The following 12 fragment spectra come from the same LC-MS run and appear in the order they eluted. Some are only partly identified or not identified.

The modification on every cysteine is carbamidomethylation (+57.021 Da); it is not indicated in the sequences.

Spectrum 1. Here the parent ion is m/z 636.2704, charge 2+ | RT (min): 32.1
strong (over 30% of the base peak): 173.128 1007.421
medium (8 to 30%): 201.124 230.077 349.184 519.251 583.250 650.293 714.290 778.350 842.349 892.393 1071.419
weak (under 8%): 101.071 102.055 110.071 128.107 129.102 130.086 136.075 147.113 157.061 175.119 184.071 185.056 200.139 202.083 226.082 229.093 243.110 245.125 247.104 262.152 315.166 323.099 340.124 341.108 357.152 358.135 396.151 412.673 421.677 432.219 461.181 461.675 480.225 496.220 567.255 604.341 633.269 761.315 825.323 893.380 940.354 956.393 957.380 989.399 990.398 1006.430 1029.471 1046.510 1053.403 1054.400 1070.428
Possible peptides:
* SINN[Deamidated]QM[Oxidation]SMSSR (50%)
* SINN[Deamidated]QMSM[Oxidation]SSR (45%)
The fragments leave the site open.
Explained peaks, taking the likeliest candidate: 173.13 is a2, 1007.42 is y9-CH4SO, 1071.42 is y9, 714.29 is y6, 778.35 is y7-CH4SO, 842.35 is y7, 650.29 is y6-CH4SO, 201.12 is b2, 349.18 is y3, 230.08 is internal NN[Deamidated], 893.38 is y8-CH4SO, 175.12 is y1, 567.26 is y5, 957.38 is y8, 358.14 is internal NN[Deamidated]Q, 1054.40 is y9-NH3, 412.67 is y7-H2O++, 1053.40 is y9-H2O, 262.15 is y2, 202.08 is internal NN[Deamidated]-CO, 825.32 is y7-NH3, 101.07 is imm(Q), 421.68 is y7++, 940.35 is y8-NH3, 245.13 is y2-NH3, 480.23 is y4, 315.17 is b3

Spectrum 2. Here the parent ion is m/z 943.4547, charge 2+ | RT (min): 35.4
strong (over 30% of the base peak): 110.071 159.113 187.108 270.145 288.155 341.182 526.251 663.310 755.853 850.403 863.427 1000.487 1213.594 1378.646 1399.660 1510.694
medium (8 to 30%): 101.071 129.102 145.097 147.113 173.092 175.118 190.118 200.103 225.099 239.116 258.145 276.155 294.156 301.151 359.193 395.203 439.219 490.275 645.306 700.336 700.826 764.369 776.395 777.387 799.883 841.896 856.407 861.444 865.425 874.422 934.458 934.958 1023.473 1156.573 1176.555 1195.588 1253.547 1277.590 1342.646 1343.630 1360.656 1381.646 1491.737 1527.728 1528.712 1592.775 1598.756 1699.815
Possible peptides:
* SPTAQGEGGVHSLHSYEK isolated at M+2 (99%)
Share of listed intensity explained: 61%
Explained peaks: 1399.66 is y13, 270.15 is internal PTA, 1213.59 is y11, 1000.49 is y8, 526.25 is y4, 663.31 is y5, 863.43 is y7, 1510.69 is y14-NH3, 850.40 is y16++, 110.07 is imm(H), 755.85 is y14-NH3++, 173.09 is internal TA, 439.22 is y3, 301.15 is internal TAQ, 776.40 is y6, 1598.76 is y15, 101.07 is imm(Q), 799.88 is y15++, 276.16 is y2, 1527.73 is y14, 1342.65 is y12, 841.90 is y16-NH3++, 294.16 is internal GVH, 1381.65 is y13-H2O, 145.10 is internal TA-CO, 1156.57 is y10, 147.11 is y1, 200.10 is internal AQ, 700.34 is y13++, 129.10 is y1-H2O, 258.15 is a3, 1699.82 is y16, 764.37 is y14++, 1195.59 is y11-H2O, 645.31 is y5-H2O, 225.10 is internal HS

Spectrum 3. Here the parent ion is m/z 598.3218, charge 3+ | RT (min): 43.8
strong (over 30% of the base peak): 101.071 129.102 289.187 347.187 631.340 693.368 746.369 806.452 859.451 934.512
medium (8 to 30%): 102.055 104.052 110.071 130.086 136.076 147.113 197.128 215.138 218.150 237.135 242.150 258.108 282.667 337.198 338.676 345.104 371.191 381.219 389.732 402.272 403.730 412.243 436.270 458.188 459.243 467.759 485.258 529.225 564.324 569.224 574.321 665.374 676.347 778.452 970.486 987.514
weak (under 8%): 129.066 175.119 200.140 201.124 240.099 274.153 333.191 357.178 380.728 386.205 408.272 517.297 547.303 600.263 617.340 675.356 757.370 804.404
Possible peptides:
* KAHVQEIQIN[Deamidated]GGDIAAK (99%)
Share of listed intensity explained: 82%
Explained peaks: 746.37 is y8, 693.37 is b6, 859.45 is y9, 631.34 is y7, 347.19 is b6++, 806.45 is b7, 101.07 is imm(Q), 289.19 is y3, 129.10 is y1-H2O, 934.51 is b8, 345.10 is internal N[Deamidated]GGD, 147.11 is y1, 110.07 is imm(H), 970.49 is y10-NH3, 218.15 is y2, 403.73 is b7++, 402.27 is y4, 467.76 is b8++, 564.32 is b5, 102.06 is imm(E), 436.27 is b4, 987.51 is y10, 130.09 is y1-NH3, 337.20 is b3, 258.11 is internal QE, 485.26 is y10-H2O++, 282.67 is b5++, 371.19 is internal QEI, 574.32 is y6, 676.35 is b6-NH3, 778.45 is a7, 459.24 is b8-NH3++, 242.15 is internal IQ, 237.14 is internal HV, 665.37 is a6, 338.68 is b6-NH3++, 408.27 is a4, 200.14 is b2, 675.36 is b6-H2O, 201.12 is y2-NH3, 274.15 is b5-NH3++, 517.30 is y5, 357.18 is internal VQE, 547.30 is b5-NH3, 240.10 is internal QE-H2O

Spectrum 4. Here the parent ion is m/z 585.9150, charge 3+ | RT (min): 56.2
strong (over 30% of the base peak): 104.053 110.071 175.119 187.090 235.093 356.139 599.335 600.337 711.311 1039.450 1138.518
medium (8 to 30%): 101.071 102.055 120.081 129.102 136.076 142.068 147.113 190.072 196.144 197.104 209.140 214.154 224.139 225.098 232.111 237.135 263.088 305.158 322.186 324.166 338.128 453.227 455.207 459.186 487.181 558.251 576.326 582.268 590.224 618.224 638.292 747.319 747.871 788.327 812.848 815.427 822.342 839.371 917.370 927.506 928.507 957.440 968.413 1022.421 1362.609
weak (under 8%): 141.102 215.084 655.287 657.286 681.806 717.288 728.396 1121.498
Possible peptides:
* MMMSHVAEQEEMFR (99%)
Share of listed intensity explained: 67%
Specificity: one end was not made by the enzyme
Explained peaks: 104.05 is imm(M), 1039.45 is y8, 235.09 is a2, 110.07 is imm(H), 1138.52 is y9, 356.14 is internal MSH, 711.31 is y5, 175.12 is y1, 582.27 is y4, 968.41 is y7, 839.37 is y6, 120.08 is imm(F), 453.23 is y3, 225.10 is internal SH, 638.29 is y10++, 263.09 is b2, 338.13 is internal MSH-H2O, 1022.42 is y8-NH3, 487.18 is internal MMSH, 102.06 is imm(E), 209.14 is internal HV-CO, 101.07 is imm(Q), 822.34 is y6-NH3, 455.21 is internal MSHV, 324.17 is internal SHV, 812.85 is y13++, 237.14 is internal HV, 322.19 is y2, 618.22 is b5, 459.19 is b8++, 305.16 is y2-NH3, 197.10 is internal SH-CO, 590.22 is a5, 1362.61 is y11, 788.33 is b7, 917.37 is b8, 1121.50 is y9-NH3, 717.29 is b6, 681.81 is y11++

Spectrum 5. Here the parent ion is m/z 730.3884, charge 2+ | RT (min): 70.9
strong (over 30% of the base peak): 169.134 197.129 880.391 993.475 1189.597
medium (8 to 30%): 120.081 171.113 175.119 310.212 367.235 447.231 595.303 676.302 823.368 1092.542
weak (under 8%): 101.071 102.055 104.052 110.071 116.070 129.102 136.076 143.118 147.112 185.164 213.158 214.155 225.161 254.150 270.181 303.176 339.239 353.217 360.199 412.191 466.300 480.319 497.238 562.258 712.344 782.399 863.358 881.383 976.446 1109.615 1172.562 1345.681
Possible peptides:
* IGVPVIGFNDSGGAR isolated at M+1 (99%)
Share of listed intensity explained: 92%
Explained peaks: 880.39 is y9, 993.48 is y10, 197.13 is internal VP, 1189.60 is y12, 169.13 is internal VP-CO, 595.30 is y12++, 1092.54 is y11, 171.11 is b2, 447.23 is y5, 823.37 is y8, 676.30 is y7, 310.21 is internal PVI, 367.24 is b4, 120.08 is imm(F), 175.12 is y1, 270.18 is b3, 497.24 is y10++, 562.26 is y6, 254.15 is internal GVP, 185.16 is internal VI-CO, 976.45 is y10-NH3, 1345.68 is y14, 466.30 is b5, 339.24 is a4, 353.22 is internal GVPV, 863.36 is y9-NH3, 412.19 is y8++, 303.18 is y3, 360.20 is y4, 1172.56 is y12-NH3, 213.16 is internal VI, 143.12 is a2

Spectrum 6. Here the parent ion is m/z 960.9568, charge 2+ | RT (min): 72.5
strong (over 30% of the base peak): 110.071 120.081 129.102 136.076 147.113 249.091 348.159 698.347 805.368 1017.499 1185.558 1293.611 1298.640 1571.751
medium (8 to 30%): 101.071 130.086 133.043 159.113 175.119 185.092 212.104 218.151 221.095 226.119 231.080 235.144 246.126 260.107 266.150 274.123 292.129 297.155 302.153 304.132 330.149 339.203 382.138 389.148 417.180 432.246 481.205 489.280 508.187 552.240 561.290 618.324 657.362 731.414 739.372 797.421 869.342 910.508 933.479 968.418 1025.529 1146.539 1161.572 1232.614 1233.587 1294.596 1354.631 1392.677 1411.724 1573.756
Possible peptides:
* M[Oxidation]TVCLLCDLVHEDVAK isolated at M+2 (99%)
Share of listed intensity explained: 55%
Explained peaks: 249.09 is b2, 698.35 is y6, 348.16 is b3, 1185.56 is y10, 1298.64 is y11, 1571.75 is y13, 129.10 is y1-H2O, 147.11 is y1, 110.07 is imm(H), 221.10 is a2, 330.15 is b3-H2O, 231.08 is b2-H2O, 1411.72 is y12, 218.15 is y2, 797.42 is y7, 1025.53 is y9, 133.04 is imm(C(cam)), 910.51 is y8, 561.29 is y5, 382.14 is internal HED, 508.19 is b4, 274.12 is internal CL, 246.13 is internal CL-CO, 432.25 is y4, 389.15 is internal LCD, 481.21 is internal VHED, 185.09 is b2-CH4SO, 130.09 is y1-NH3, 260.11 is internal VC

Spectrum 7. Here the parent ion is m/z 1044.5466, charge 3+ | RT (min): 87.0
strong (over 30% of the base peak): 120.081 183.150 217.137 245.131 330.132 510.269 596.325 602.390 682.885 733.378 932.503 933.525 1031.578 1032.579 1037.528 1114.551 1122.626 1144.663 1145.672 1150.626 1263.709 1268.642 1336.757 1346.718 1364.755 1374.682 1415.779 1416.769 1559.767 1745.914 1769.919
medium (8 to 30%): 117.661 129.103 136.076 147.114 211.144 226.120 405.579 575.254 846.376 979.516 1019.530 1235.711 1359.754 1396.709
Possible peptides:
* AGVRPDPITGAILTPIYQSTTFVQESIEK (90%)
Share of listed intensity explained: 25%
Specificity: one end was not made by the enzyme
Explained peaks: 1769.92 is y15, 1150.63 is b22++, 1268.64 is y11, 1559.77 is y13, 596.33 is b6, 120.08 is imm(F), 733.38 is y6, 147.11 is y1, 979.52 is y8, 136.08 is imm(Y), 1396.71 is y12, 129.10 is y1-H2O

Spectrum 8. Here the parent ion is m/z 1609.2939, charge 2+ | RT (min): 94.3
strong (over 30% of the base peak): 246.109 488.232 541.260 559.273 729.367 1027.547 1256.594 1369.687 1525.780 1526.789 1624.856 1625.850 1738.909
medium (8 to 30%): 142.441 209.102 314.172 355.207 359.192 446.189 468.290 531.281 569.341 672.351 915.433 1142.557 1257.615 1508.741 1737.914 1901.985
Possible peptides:
* SSALEAIQDASENYIVGVLNDANLCTIHAK isolated at M+1 (95%)
Share of listed intensity explained: 91%
Explained peaks: 1526.79 is y14 iso1, 1525.78 is y14, 559.27 is b6, 1625.85 is y15 iso1, 1369.69 is y12, 1624.86 is y15, 1027.55 is y9, 246.11 is b3, 729.37 is y6, 488.23 is b5, 1256.59 is y11, 541.26 is b6-H2O, 1738.91 is y16 iso1, 359.19 is b4, 1737.91 is y16, 355.21 is y3, 672.35 is b7, 314.17 is internal ALE, 468.29 is y4, 1508.74 is y14-NH3, 915.43 is b9, 209.10 is internal HA, 1142.56 is y10, 569.34 is y5

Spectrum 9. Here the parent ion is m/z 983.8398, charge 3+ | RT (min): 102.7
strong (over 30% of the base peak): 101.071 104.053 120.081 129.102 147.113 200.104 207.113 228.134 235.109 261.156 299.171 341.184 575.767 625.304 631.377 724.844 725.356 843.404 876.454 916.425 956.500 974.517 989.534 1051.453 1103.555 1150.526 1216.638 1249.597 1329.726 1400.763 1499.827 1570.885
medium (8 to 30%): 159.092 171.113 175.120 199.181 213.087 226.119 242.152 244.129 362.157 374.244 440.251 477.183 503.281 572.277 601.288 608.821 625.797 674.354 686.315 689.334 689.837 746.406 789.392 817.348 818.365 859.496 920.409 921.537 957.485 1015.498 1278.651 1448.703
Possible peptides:
* FSPDKVDMMVVQAVALLEDLDKEINK isolated at M+2 (99%)
Share of listed intensity explained: 81%
Explained peaks: 1150.53 is b10, 1400.76 is y12, 1216.64 is y10, 1103.56 is y9, 228.13 is internal VQ, 1051.45 is b9, 1329.73 is y11, 129.10 is y1-H2O, 299.17 is internal VQA, 261.16 is y2, 341.18 is internal PDK, 1249.60 is b11, 104.05 is imm(M), 974.52 is y8, 631.38 is y5, 101.07 is imm(Q), 575.77 is b10++, 207.11 is a2, 235.11 is b2, 120.08 is imm(F), 724.84 is b13++, 1499.83 is y13, 956.50 is y8-H2O, 200.10 is internal QA, 625.30 is b11++, 147.11 is y1, 1570.89 is y14, 244.13 is y2-NH3, 859.50 is y7, 171.11 is internal AV, 920.41 is b8, 746.41 is y6, 503.28 is y4, 213.09 is internal PD, 674.35 is b6, 789.39 is b7, 686.32 is internal PDKVDM, 689.84 is b12++ iso1, 689.33 is b12++, 477.18 is internal VDMM, 957.49 is y8-NH3, 1278.65 is b23-H2O++, 362.16 is internal MMV, 374.24 is y3, 1448.70 is b13, 440.25 is internal PDKV, 608.82 is y10++, 242.15 is internal AVA

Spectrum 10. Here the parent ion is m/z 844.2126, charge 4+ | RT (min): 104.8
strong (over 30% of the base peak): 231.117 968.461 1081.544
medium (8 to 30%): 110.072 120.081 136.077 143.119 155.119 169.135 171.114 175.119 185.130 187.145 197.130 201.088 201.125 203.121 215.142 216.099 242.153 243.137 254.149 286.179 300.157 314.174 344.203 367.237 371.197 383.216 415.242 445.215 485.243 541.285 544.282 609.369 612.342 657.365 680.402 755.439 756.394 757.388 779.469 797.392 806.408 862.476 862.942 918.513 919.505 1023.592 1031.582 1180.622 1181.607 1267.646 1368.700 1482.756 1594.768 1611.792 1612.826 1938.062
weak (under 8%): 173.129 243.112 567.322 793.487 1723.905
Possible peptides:
* VMLAEIPVLGIEAVTIIQN[Deamidated]TSVLPDEMIAHR (40%)
* VMLAEIPVLGIEAVTIIQ[Deamidated]NTSVLPDEMIAHR (30%)
* VMLAEIPVLGIEAVTIIQNTSVLPDEMIAHR isolated at M+1 (15%)
Deamidation and a 13C precursor both add about 1 Da.
Explained peaks, taking the likeliest candidate: 968.46 is y8, 1081.54 is y9, 231.12 is b2, 203.12 is a2, 544.28 is b5, 657.37 is b6, 1267.65 is y11, 175.12 is y1, 1368.70 is y12, 367.24 is internal PVLG, 314.17 is y5++, 215.14 is internal TI, 201.13 is internal VT, 201.09 is internal AE, 197.13 is internal PV, 1180.62 is y10, 344.20 is b3, 415.24 is b4, 756.39 is y6, 383.22 is y3, 171.11 is internal LG, 143.12 is internal LG-CO, 243.14 is internal EI, 242.15 is internal IQ, 185.13 is internal LA, 1023.59 is b10, 300.16 is internal GIE, 1594.77 is y14-NH3, 187.15 is internal TI-CO, 445.22 is internal MLAE, 797.39 is y14-H2O++, 806.41 is y14++, 541.29 is y9++, 862.94 is y15++, 110.07 is imm(H), 1611.79 is y14, 371.20 is internal GIEA, 169.14 is internal PV-CO, 173.13 is internal VT-CO

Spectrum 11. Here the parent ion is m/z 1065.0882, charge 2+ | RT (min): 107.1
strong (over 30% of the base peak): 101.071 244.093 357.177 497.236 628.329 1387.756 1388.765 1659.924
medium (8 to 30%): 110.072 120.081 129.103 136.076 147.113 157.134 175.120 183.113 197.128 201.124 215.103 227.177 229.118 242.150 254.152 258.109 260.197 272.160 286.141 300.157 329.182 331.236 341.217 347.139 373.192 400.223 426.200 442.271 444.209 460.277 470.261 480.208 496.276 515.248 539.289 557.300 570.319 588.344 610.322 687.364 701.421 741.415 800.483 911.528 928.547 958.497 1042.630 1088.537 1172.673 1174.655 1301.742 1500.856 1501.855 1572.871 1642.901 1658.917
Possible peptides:
* IDQLSALSQMIQVIQEALK isolated at M+1 (50%)
* IDQLSAISQMIQVIQEAIK isolated at M+1 (50%)
I/L variants: identical fragment masses.
Explained peaks, taking the likeliest candidate: 357.18 is b3, 1388.77 is y12 iso1, 101.07 is imm(Q), 244.09 is internal DQ, 1387.76 is y12, 1659.92 is y15 iso1, 628.33 is b6, 701.42 is y6, 229.12 is b2, 329.18 is a3, 1501.86 is y13 iso1, 1172.67 is y10, 147.11 is y1, 800.48 is y7, 242.15 is internal QL, 272.16 is internal LSA, 928.55 is y8, 460.28 is y4, 470.26 is b4, 347.14 is internal SQM, 260.20 is y2, 610.32 is b6-H2O, 444.21 is internal DQLS, 201.12 is a2, 1658.92 is y15, 129.10 is y1-H2O, 741.42 is b7, 331.24 is y3, 570.32 is y5-H2O, 442.27 is y4-H2O, 254.15 is internal LSA-H2O, 341.22 is internal IQV, 373.19 is internal QMI, 539.29 is b5-H2O, 1500.86 is y13, 911.53 is y8-NH3, 258.11 is internal QE

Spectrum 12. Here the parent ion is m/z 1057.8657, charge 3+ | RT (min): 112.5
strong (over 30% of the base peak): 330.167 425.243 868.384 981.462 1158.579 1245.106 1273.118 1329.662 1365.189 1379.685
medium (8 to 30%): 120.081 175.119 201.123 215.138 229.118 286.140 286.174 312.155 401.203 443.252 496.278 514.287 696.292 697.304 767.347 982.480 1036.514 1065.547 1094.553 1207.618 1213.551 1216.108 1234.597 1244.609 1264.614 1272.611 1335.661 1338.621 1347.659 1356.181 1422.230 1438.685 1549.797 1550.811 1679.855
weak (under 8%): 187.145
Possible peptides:
* DLTLALGGTGEAVFGLAGM[Oxidation]GDLILTASSEMSR isolated at M+2 (90%)
Share of listed intensity explained: 47%
Explained peaks: 1379.69 is y13, 981.46 is y9, 330.17 is b3, 425.24 is b4-H2O, 868.38 is y8, 767.35 is y7, 312.16 is b3-H2O, 1094.55 is y10, 514.29 is b5, 229.12 is b2, 201.12 is a2, 1207.62 is y11, 443.25 is b4, 1234.60 is y25-H2O++, 120.08 is imm(F), 286.17 is internal TLA, 696.29 is y6, 496.28 is b5-H2O, 286.14 is internal GDL, 175.12 is y1, 215.14 is internal LT, 187.15 is internal LT-CO

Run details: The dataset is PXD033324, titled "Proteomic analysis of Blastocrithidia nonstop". Proteomic analysis of the trypanosomatid Blastocrithidia nonstop (strain p57), which uses an unusual genetic code, was carried out to confirm that in-frame stop codons are translated. there are no comparison groups. The sample: organism: Blastocrithidia nonstop; strain: p57; material: cells; extract: tryptic peptides (FASP). Enzyme: trypsin. Recorded with HCD fragmentation (instrument: LTQ Orbitrap Elite).